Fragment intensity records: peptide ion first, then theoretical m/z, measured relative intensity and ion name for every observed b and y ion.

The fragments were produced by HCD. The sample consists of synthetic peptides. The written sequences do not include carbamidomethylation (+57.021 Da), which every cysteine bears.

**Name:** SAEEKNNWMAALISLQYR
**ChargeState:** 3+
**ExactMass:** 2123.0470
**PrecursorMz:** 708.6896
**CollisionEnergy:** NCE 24
159.08 : 3 <b2>, 175.12 : 5 <y1>, 288.12 : 2 <b3>, 338.18 : 14 <y2>, 390.22 : 5 <y6++>, 417.16 : 2 <b4>, 446.77 : 2 <y7++>, 466.24 : 25 <y3>,
480.21 : 14 <b8++>, 517.80 : 2 <y9++>, 545.73 : 12 <b9++>, 579.32 : 33 <y4>, 581.25 : 41 <b10++>, 616.77 : 89 <b11++>, 659.30 : 7 <b6>, 666.36 : 100 <y5>,
673.31 : 48 <b12++>, 729.86 : 15 <b13++>, 773.37 : 13 <b14++>, 779.44 : 87 <y6>, 892.53 : 30 <y7>, 959.42 : 13 <b8>, 963.56 : 21 <y8>, 975.47 : 3 <b17++>,
983.50 : 5 <y16++>, 1034.60 : 24 <y9>, 1090.46 : 6 <b9>, 1161.50 : 5 <b10>, 1165.64 : 4 <y10>, 1232.54 : 18 <b11>, 1345.62 : 7 <b12>
//

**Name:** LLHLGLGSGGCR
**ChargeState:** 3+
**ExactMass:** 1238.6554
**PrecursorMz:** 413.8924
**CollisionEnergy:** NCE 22
175.12 : 2 <y1>, 196.59 : 6 <y3++>, 225.10 : 20 <y4++>, 227.18 : 5 <b2>, 267.67 : 1 <b5++>, 268.62 : 40 <y5++>, 297.13 : 12 <y6++>, 324.22 : 3 <b6++>,
335.15 : 8 <y2>, 352.73 : 5 <b7++>, 353.67 : 1 <y7++>, 364.23 : 12 <b3>, 392.17 : 32 <y3>, 396.24 : 6 <b8++>, 424.75 : 1 <b9++>, 449.19 : 100 <y4>,
477.32 : 5 <b4>, 507.25 : 8 <y10++>, 534.34 : 34 <b5>, 536.22 : 34 <y5>, 563.79 : 10 <y11++>, 593.25 : 35 <y6>, 647.42 : 28 <b6>, 704.45 : 31 <b7>,
763.35 : 1 <y8>, 791.48 : 6 <b8>, 876.44 : 1 <y9>
//

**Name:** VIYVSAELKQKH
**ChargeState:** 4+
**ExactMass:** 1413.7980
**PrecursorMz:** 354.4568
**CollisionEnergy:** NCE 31
156.08 : 100 <y1>, 213.16 : 47 <b2>, 270.67 : 3 <y4++>, 284.17 : 8 <y2>, 314.18 : 2 <y8+++>, 327.21 : 18 <y5++>, 376.22 : 28 <b3>, 391.73 : 9 <y6++>,
412.23 : 9 <y3>, 427.25 : 20 <y7++>, 470.76 : 30 <y8++>, 475.29 : 3 <b4>, 520.30 : 5 <y9++>, 540.33 : 15 <y4>, 601.83 : 2 <y10++>, 653.41 : 12 <y5>,
658.37 : 2 <y11++>, 782.45 : 5 <y6>, 853.49 : 2 <y7>, 940.52 : 3 <y8>
//

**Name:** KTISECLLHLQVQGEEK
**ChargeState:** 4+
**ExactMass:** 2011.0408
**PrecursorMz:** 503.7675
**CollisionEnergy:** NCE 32
147.11 : 96 <y1>, 230.15 : 9 <b2>, 276.16 : 26 <y2>, 343.23 : 12 <b3>, 430.27 : 16 <b4>, 462.22 : 100 <y4>, 485.25 : 10 <y12+++>, 534.28 : 45 <y9++>,
541.79 : 34 <b9++>, 559.31 : 40 <b5>, 590.28 : 39 <y5>, 590.82 : 48 <y10++>, 598.33 : 45 <b10++>, 647.36 : 40 <y11++>, 662.36 : 90 <b11++>, 689.35 : 33 <y6>,
711.89 : 42 <b12++>, 719.34 : 34 <b6>, 727.38 : 89 <y12++>, 832.42 : 11 <b7>, 930.49 : 28 <y8>, 945.51 : 17 <b8>, 1067.55 : 9 <y9>
//

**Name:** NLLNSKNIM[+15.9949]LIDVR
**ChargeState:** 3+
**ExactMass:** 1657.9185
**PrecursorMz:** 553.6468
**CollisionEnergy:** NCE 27
175.12 : 3 <y1>, 228.13 : 28 <b2>, 274.19 : 39 <y2>, 341.22 : 14 <b3>, 381.71 : 1 <y6++>, 389.21 : 6 <y3>, 438.25 : 1 <y7++>, 455.26 : 1 <b4>,
502.30 : 5 <y4>, 522.78 : 1 <b9++>, 542.29 : 3 <b5>, 559.32 : 5 <y9++>, 579.32 : 1 <b10++>, 602.84 : 17 <y10++>, 615.38 : 11 <y5>, 659.86 : 57 <y11++>,
670.39 : 2 <b6>, 716.40 : 100 <y12++>, 762.42 : 8 <y6>, 772.95 : 2 <y13++>, 784.43 : 3 <b7>, 875.50 : 3 <y7>, 897.52 : 1 <b8>, 989.54 : 9 <y8>,
1044.55 : 1 <b9>
//